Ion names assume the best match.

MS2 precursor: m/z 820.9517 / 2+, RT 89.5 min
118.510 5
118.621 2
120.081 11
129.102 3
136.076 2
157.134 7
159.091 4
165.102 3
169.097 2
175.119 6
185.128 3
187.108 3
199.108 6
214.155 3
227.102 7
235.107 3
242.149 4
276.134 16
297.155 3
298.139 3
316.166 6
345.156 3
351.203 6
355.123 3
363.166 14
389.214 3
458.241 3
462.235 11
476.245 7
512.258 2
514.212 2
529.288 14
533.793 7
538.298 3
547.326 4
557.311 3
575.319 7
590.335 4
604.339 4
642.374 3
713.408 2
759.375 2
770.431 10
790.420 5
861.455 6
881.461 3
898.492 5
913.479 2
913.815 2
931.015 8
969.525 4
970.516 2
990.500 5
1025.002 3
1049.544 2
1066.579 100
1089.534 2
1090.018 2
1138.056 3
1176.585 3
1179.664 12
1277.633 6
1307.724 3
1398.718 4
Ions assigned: 175.119 is y1, 529.288 is y4, 642.374 is y5, 713.408 is y6, 770.431 is y7, 898.492 is y8, 969.525 is y9, 1066.579 is y10, 533.793 is y10++, 1179.664 is y11, 590.335 is y11++, 1307.724 is y12, 187.108 is b2, 462.235 is b4, 575.319 is b5, 512.258 is y4-NH3, 881.461 is y8-NH3, 1049.544 is y10-NH3, 169.097 is b2-H2O, 316.166 is b3-H2O, 557.311 is b5-H2O, 547.326 is a5, 157.134 is AL-CO internal, 185.128 is AL internal, 214.155 is QL-CO internal, 235.107 is SF internal, 242.149 is QL internal, 276.134 is FQ internal, 297.155 is PAQ internal, 345.156 is SFQ-H2O internal, 363.166 is SFQ internal, 538.298 is PAQGAL internal, 120.081 is immonium F, 159.091 is immonium W
Best match: VSFQLPAQGALPWAR
Reliability: 99%
Mods: none; Molecular formula: C77H117N21O19; Share of listed intensity explained: 72%; Bonds covered: 11 of 14; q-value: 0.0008; Protein's organism: Paracoccus denitrificans; Observed mass: 1639.889 Da; Order not fixed by the main ion series: V1-S2, P12-A14

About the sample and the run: Organism(s): Paracoccus denitrificans SD1. Sample details: material: cells. Protease used: trypsin. Instrument = Orbitrap Exploris 480; fragmentation = HCD.